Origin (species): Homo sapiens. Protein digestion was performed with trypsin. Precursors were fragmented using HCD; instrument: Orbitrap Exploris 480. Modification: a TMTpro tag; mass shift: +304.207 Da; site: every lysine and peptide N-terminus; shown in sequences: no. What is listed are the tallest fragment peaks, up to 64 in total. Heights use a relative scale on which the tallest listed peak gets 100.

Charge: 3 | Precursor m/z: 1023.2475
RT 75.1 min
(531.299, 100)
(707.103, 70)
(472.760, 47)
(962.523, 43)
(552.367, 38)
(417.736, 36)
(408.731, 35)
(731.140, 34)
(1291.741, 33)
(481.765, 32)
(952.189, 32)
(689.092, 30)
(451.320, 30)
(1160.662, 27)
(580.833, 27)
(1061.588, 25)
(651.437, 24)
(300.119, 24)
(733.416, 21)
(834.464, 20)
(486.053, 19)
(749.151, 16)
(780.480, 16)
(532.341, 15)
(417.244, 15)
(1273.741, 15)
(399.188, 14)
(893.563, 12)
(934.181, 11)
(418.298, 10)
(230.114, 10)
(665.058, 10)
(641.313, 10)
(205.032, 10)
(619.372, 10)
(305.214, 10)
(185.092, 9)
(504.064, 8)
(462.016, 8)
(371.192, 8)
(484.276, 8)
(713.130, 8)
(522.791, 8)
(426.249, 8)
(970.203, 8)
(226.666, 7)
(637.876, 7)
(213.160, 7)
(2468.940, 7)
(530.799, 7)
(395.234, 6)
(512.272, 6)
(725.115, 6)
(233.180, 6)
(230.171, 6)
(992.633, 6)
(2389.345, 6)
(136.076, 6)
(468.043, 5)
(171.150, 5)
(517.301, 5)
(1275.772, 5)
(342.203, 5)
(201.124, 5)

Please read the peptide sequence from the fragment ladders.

The uncharged mass of the precursor at m/z 1023.2475 (3+) is 3066.721 Da.

With water plus a proton (19.018) as the starting point, the y ladder from the C-terminus reads:
y1 451.320: +432.302 = K(+304.21)
y2 552.367: +101.047 = T
y3 651.437: +99.070 = V
y4 780.480: +129.043 = E
y5 893.563: +113.083 = L/I
y6 992.633: +99.070 = V
y ion 1291.741: +299.108 = a stretch of undetermined residues
Last y -> MH+ (whole peptide): 1775.99 = a stretch of undetermined residues

b-ion series, N-terminus onward, starting at 1.007 (a proton):
b1 418.298: +417.291 = L/I with the terminal +304.21
b2 532.341: +114.043 = N
b3 619.372: +87.031 = S
b4 733.416: +114.044 = N
b5 834.464: +101.048 = T
b6 962.523: +128.059 = Q
b7 1061.588: +99.065 = V
b8 1160.662: +99.074 = V
b9 1273.741: +113.079 = L/I

Across the two ladders, b 1273.741 to the complement of y 1291.741: 503.25 = a stretch of undetermined residues

Putting the steps together: LNSNTQVVL[503.25 Da][299.108 Da]VLEVTK. This is not a full sequence. Any L could be I.

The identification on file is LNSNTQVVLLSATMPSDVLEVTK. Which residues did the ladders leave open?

503.25 = LSATM (calculated 503.241)
299.108 = PSD (calculated 299.112)
Total: 3066.713 Da calculated, 3066.721 Da from the precursor.

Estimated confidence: very high
Peaks accounted for: y1 = 451.320 | y2 = 552.367 | y3 = 651.437 | y4 = 780.480 | y5 = 893.563 | y6 = 992.633 | y9 = 1291.741 | b1 = 418.298 | b2 = 532.341 | b3 = 619.372 | b4 = 733.416 | b5 = 834.464 | b6 = 962.523 | b7 = 1061.588 | b8 = 1160.662 | b9 = 1273.741 | internal-PSD = 300.119 | internal-VLE = 342.203 | internal-PSDV = 399.188 | internal-PSDVL = 512.272 | internal-PSDVLE = 641.313 | tag ion = 305.214